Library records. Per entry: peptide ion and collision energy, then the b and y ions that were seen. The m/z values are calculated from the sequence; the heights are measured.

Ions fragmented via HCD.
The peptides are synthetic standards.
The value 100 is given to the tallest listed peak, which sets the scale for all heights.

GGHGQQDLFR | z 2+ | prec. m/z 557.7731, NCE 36
863.437	100 "y7"
435.271	29 "y3"
252.109	28 "b3"
500.752	27 "y8^2+"
175.119	21 "y1"
678.357	16 "y5"
806.416	16 "y6"
309.131	10 "b4"
550.298	8 "y4"
322.187	7 "y2"
437.189	5 "b5"
680.275	5 "b7"
529.262	3 "y9^2+"
793.359	3 "b8"

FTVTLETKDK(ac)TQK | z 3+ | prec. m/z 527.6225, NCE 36
617.338	100 "y10^2+"
890.494	85 "y7"
1019.537	71 "y8"
661.352	57 "y5"
666.872	52 "y11^2+"
566.814	48 "y9^2+"
147.113	45 "y1"
249.123	42 "b2"
1132.621	35 "y9"
789.446	32 "y6"
546.325	31 "y4"
445.751	28 "y7^2+"
1233.668	28 "y10"
510.272	25 "y8^2+"
717.396	24 "y12^2+"
376.219	16 "y3"
275.171	10 "y2"
395.227	3 "y6^2+"

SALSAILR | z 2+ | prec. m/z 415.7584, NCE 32
559.356	100 "y5"
672.440	49 "y6"
472.324	29 "y4"
159.076	28 "b2"
175.119	17 "y1"
272.160	10 "b3"
401.287	10 "y3"
288.203	5 "y2"
743.477	3 "y7"

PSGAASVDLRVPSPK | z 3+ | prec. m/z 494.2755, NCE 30
692.383	100 "y14^2+"
398.756	62 "y7^2+"
648.867	50 "y13^2+"
244.166	31 "y2"
584.838	22 "y11^2+"
185.092	18 "b2"
911.531	18 "y8"
796.504	14 "y7"
620.356	13 "y12^2+"
147.113	11 "y1"
685.315	11 "b8"
1097.631	11 "y10"
549.319	10 "y10^2+"
619.330	10 "b13^2+"
242.114	9 "b3"
331.198	9 "y3"
1010.599	9 "y9"
313.151	8 "b4"
428.250	8 "y4"
384.188	7 "b5"
1053.569	6 "b11"
471.220	4 "b6"
505.803	3 "y9^2+"
1168.668	3 "y11"
477.754	2 "b10^2+"
456.269	1 "y8^2+"

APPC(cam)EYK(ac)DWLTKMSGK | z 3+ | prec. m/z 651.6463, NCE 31
892.921	100 "y14^2+"
651.349	53 "y6"
169.097	16 "b2"
844.395	13 "y13^2+"
764.433	12 "y7"
422.207	11 "y4"
950.513	11 "y8"
291.166	9 "y3"
147.113	8 "y1"
550.302	8 "y5"
1065.540	8 "y9"
204.134	6 "y2"
475.760	6 "y8^2+"
699.858	3 "y11^2+"
941.447	3 "y15^2+"
1003.419	3 "b8"
1235.645	3 "y10"
1398.709	3 "y11"
326.178	2 "y6^2+"
1527.751	2 "y12"

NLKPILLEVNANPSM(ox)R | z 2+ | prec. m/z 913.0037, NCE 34
1469.778	100 "y13"
228.134	50 "b2"
175.119	38 "y1"
1146.557	38 "y10"
1033.473	33 "y9"
566.366	29 "b5"
904.431	29 "y8"
1259.641	29 "y11"
805.362	21 "y7"
453.282	17 "b4"
356.229	12 "b3"
506.239	12 "y4"
620.282	12 "y5"
799.440	12 "y14^2+"
679.450	8 "b6"
691.319	8 "y6"
1372.725	4 "y12"

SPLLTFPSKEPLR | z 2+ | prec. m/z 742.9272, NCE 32
826.478	100 "y7"
1074.594	65 "y9"
298.176	56 "b3"
973.547	43 "y8"
1187.678	23 "y10"
185.092	20 "b2"
385.256	19 "y3"
411.260	17 "b4"
512.308	11 "b5"
594.343	10 "y10^2+"
413.743	9 "y7^2+"
699.411	9 "y12^2+"
1300.762	9 "y11"
175.119	7 "y1"
487.277	6 "y8^2+"
729.425	6 "y6"
514.298	4 "y4"
650.885	4 "y11^2+"
537.801	3 "y9^2+"
659.376	3 "b6"
1100.599	2 "b10"
1310.735	1 "b12"

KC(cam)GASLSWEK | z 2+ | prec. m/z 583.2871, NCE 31
1037.472	100 "y9"
877.441	70 "y8"
147.113	30 "y1"
549.267	24 "y4"
1019.461	23 "b9"
890.419	19 "b8"
462.235	18 "y3"
276.155	17 "y2"
704.340	17 "b7"
289.133	15 "b2"
749.383	14 "y6"
617.308	10 "b6"
662.351	8 "y5"
820.420	8 "y7"
519.240	7 "y9^2+"
510.234	3 "b9^2+"
417.191	2 "b4"
504.223	1 "b5"

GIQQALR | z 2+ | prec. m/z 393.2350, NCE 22
615.357	100 "y5"
299.171	51 "b3"
487.299	46 "y4"
308.182	31 "y5^2+"
171.113	22 "b2"
359.240	19 "y3"
175.119	13 "y1"
288.203	9 "y2"
364.724	3 "y6^2+"
498.267	2 "b5"
427.230	1 "b4"